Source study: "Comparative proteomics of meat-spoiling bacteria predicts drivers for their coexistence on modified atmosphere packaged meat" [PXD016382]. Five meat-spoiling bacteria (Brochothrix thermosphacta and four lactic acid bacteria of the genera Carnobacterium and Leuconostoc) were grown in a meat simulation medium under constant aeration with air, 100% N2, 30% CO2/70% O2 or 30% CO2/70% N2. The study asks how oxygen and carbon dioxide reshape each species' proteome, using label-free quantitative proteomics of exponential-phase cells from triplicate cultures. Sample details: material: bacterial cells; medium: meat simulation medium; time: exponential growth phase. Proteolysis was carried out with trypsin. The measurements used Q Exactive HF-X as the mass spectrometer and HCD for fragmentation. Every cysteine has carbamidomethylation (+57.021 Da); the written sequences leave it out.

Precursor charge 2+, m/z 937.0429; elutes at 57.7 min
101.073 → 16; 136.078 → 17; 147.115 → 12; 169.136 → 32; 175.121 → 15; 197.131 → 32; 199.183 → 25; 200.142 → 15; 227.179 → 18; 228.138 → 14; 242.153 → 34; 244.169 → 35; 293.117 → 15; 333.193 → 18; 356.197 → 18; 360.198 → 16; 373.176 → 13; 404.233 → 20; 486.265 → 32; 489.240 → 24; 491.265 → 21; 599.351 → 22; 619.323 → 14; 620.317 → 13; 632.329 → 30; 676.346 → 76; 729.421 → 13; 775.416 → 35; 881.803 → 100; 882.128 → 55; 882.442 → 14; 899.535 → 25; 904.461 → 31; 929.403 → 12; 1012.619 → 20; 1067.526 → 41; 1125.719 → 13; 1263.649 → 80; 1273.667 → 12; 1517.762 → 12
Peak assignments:
147.115	y1 +K
244.169	y2 +P
729.421	y7
899.535	y9 +AV
1012.619	y10 +I
242.153	b2 +LQ
620.317	b5 +TNY
101.073	Q immonium
136.078	Y immonium
Top candidate: LQTNYQLIAVTGIVDPK (confidence 0.90)
Mods: none
Elemental formula: C85H141N21O26
Calculated mass: 1872.0357 Da
Precursor error: +19.0 ppm
Intensity explained: 18%
Backbone bonds with an ion: 7 of 16
From protein: DNA translocase FtsK (RAK27_14605, A0AAW9JSU8)
Organism: Carnobacterium maltaromaticum
Residues the ladder does not order: L1-Q2, T3-Y5, Q6-L7, A9-V10, T11-D15